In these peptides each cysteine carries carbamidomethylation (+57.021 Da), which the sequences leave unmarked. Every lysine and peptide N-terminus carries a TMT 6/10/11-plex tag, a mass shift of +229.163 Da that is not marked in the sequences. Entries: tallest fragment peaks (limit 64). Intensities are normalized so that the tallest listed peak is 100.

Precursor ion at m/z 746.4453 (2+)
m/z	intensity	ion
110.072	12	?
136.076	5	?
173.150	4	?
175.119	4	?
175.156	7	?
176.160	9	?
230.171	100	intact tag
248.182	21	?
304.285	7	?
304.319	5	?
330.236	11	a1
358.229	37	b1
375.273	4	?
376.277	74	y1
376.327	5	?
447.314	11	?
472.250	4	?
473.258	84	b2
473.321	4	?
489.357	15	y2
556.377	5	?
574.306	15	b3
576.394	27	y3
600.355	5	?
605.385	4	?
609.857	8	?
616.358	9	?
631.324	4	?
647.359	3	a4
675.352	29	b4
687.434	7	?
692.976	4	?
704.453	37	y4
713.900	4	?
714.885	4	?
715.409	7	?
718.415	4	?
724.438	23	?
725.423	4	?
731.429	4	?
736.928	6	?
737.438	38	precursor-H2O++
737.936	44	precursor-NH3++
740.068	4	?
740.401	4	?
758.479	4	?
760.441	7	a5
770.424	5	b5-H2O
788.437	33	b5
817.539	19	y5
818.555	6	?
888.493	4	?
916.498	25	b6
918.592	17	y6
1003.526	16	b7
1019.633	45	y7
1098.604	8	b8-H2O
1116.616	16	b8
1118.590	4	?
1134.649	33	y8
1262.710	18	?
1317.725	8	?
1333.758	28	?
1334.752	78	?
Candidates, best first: {"QDTTIQSLK": 0.99}
Mods: only the fixed ones
Elemental formula: C59[13C]8H116N14[15N]2O21
Calculated monoisotopic mass: 1490.8710 Da
Precursor mass error: +3.4 ppm
Intensity explained: 67%
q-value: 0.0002
Measured neutral mass: 1490.876 Da

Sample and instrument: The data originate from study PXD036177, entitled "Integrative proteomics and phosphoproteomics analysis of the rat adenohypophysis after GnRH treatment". Source organism: Rattus norvegicus. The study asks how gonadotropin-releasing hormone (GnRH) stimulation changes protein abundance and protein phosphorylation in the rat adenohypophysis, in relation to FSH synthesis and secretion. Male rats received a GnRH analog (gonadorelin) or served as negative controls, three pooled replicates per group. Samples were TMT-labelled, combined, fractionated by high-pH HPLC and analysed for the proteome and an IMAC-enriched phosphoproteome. Recorded for this sample: material: adenohypophysis; multiplexed conditions: negative control and GnRH (gonadorelin) treated. Digestion of the proteins employed trypsin. Which instrument and fragmentation? Q Exactive HF and HCD.